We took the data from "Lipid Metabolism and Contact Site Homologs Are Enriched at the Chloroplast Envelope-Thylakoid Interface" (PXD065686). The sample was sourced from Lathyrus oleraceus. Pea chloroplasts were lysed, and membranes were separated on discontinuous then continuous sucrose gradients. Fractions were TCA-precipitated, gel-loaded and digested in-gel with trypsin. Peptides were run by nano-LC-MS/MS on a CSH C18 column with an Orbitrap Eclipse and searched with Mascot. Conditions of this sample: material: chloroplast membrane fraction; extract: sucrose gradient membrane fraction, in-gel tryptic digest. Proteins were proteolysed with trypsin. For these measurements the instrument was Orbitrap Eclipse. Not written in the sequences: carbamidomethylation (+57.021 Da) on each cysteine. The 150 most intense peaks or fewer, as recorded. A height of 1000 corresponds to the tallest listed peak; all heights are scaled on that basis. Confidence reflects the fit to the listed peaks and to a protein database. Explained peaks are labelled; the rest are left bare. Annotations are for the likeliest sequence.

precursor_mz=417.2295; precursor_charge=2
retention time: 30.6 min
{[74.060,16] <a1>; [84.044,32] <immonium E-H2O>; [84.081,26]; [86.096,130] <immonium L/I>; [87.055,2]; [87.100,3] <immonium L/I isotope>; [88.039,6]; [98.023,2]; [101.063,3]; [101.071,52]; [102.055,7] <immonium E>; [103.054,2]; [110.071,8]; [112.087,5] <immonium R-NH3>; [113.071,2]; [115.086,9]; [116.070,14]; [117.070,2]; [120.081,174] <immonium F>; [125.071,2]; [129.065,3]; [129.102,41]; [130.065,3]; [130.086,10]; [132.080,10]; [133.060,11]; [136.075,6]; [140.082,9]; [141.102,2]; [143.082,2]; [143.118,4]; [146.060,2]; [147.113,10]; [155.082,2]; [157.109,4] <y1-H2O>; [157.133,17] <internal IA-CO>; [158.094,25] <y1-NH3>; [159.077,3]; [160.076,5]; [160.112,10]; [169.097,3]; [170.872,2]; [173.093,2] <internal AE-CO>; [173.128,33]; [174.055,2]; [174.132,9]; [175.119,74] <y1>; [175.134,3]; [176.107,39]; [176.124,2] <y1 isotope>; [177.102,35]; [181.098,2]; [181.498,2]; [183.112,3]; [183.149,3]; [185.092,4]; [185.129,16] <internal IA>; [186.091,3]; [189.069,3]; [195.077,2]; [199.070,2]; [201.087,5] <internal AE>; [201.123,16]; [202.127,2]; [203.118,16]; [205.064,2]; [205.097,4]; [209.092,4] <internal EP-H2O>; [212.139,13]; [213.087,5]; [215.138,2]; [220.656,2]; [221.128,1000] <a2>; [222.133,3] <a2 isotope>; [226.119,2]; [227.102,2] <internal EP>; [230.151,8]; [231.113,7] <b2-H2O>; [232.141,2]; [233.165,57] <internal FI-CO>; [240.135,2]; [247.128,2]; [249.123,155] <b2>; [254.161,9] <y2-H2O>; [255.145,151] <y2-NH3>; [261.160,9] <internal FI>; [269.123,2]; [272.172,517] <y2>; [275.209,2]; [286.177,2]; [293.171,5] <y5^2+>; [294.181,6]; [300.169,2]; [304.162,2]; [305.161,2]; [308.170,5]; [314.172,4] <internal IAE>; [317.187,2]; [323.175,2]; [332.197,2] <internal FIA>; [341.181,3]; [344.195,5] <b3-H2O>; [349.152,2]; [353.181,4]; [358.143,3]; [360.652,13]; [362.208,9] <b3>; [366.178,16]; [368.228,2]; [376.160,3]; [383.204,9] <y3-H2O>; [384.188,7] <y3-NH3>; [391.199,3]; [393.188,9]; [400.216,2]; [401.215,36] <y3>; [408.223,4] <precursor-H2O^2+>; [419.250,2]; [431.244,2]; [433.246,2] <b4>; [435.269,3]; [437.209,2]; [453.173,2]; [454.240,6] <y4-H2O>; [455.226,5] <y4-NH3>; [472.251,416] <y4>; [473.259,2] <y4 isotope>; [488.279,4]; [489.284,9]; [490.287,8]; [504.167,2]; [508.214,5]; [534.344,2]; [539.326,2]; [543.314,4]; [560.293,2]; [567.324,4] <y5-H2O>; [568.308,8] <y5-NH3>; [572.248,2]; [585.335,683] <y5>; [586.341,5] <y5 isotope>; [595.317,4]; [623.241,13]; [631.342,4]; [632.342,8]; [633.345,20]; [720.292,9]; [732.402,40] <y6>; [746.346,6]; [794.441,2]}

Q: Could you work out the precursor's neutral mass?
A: A neutral mass of 832.444 Da follows from (m/z − 1.00728) × 2.

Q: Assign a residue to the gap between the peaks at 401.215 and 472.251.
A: Here the gap is 71.036, a match for alanine (A) with its residue mass of 71.037.

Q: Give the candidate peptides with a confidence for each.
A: {"TFIAEPR": "very strong, 99%"}

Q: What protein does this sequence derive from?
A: signal peptidase I (KIW84_070406, A0A9D4ZUE7, Pisum sativum), residues 137 to 143; number of other genes with the same peptide: 1.

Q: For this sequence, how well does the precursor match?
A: Since the calculated m/z is 417.2294, the error works out to +0.2 ppm.

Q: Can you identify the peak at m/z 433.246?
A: The signal at m/z 433.246 corresponds to b4, namely the first 4 residues (TFIA), charge 1+.

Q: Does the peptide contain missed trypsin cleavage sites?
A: The peptide contains none.